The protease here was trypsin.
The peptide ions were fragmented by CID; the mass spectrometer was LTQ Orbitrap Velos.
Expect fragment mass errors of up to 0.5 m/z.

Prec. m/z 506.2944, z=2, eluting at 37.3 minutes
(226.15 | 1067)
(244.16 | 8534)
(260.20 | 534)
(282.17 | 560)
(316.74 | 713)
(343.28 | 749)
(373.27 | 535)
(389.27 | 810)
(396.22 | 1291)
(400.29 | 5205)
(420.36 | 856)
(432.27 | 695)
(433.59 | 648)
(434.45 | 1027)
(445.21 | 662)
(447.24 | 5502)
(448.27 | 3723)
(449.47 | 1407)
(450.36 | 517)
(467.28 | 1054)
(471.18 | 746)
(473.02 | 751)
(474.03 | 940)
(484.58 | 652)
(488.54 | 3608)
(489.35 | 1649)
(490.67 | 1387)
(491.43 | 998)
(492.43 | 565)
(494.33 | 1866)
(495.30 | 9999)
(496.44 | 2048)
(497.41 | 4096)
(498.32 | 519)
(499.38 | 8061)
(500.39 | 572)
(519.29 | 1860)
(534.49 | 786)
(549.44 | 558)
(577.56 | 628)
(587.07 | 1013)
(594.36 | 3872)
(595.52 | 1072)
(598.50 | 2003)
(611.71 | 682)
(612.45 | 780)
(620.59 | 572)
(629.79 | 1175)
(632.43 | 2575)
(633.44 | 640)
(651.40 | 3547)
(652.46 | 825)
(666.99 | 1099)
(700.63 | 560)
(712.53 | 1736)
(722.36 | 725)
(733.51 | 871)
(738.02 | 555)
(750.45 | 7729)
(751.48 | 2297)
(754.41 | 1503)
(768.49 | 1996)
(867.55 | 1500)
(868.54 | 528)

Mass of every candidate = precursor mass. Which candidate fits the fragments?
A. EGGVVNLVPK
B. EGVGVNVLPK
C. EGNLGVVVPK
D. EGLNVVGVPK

Select D (EGLNVVGVPK). The counts of b and y ions that match are 3 for A, 3 for B, 5 for C and 8 for D.

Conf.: firm, 99%
Identified fragments: 226.15 y2-H2O+ | 244.16 y2+ | 282.17 b3-H2O+ | 343.28 y3+ | 396.22 b4-H2O+ | 400.29 y4+ | 495.30 b5-H2O+ | 496.44 b5-H2O+ 13C | 497.41 parent-H2O++ | 499.38 y5+ | 500.39 y5+ 13C | 594.36 b6-H2O+ | 595.52 b6-H2O+ 13C | 598.50 y6+ | 612.45 b6+ | 651.40 b7-H2O+ | 652.46 b7-H2O+ 13C | 712.53 y7+ | 750.45 b8-H2O+ | 768.49 b8+